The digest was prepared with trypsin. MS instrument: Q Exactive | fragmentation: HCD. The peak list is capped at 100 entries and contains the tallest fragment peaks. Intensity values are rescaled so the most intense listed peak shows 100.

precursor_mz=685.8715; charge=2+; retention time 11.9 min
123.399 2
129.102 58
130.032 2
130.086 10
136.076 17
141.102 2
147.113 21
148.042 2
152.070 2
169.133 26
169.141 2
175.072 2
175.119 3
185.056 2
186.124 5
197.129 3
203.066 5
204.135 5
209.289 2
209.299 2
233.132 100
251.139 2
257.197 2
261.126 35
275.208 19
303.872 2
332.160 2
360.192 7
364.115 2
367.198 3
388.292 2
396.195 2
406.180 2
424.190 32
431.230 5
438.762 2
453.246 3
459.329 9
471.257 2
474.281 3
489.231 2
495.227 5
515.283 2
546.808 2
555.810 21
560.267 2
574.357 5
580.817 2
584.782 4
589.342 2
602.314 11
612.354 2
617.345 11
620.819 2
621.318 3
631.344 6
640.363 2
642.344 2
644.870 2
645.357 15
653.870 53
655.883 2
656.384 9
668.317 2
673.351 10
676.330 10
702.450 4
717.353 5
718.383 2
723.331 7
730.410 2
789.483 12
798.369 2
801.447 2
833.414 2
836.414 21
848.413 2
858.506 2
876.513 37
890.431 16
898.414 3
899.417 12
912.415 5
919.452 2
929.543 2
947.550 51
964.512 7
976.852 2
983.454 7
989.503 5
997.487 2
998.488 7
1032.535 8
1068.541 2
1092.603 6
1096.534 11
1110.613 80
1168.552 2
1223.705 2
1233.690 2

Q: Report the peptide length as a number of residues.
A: Its length is 12 residues.

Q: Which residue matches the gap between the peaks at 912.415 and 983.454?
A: The residue matching the gap of 71.039 is alanine (A), residue mass 71.037.

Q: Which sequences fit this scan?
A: {"M[Oxidation]IYASSKDAIKK": "99%"}

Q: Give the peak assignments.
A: 129.102 = y1-H2O, 130.086 = y1-NH3, 136.076 = imm(Y), 147.113 = y1, 175.072 = internal-SS, 197.129 = b2-CH4SO, 233.132 = a2, 257.197 = y2-H2O, 261.126 = b2, 275.208 = y2, 360.192 = b3-CH4SO, 388.292 = y3, 396.195 = a3, 406.180 = b3-H2O, 424.190 = b3, 431.230 = b4-CH4SO, 438.762 = y8²⁺, 459.329 = y4, 474.281 = y9²⁺, 495.227 = b4, 546.808 = y10-H2O²⁺, 555.810 = y10²⁺, 574.357 = y5, 612.354 = y11²⁺, 653.870 = precursor-CH4SO²⁺, 702.450 = y6, 789.483 = y7, 848.413 = b8-CH4SO, 858.506 = y8-H2O, 876.513 = y8, 912.415 = b8, 919.452 = b9-CH4SO, 929.543 = y9-H2O, 947.550 = y9, 983.454 = b9, 1032.535 = b10-CH4SO, 1068.541 = a10, 1092.603 = y10-H2O, 1096.534 = b10, 1110.613 = y10, 1223.705 = y11

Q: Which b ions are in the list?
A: b2, b3, b4, b8, b9 and b10.

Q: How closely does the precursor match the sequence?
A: The deviation from the calculated m/z of 685.8710 is +0.7 ppm.

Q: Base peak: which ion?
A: At m/z 233.132 the ion is a2, which denotes the first 2 residues (MI), charge 1+, minus CO.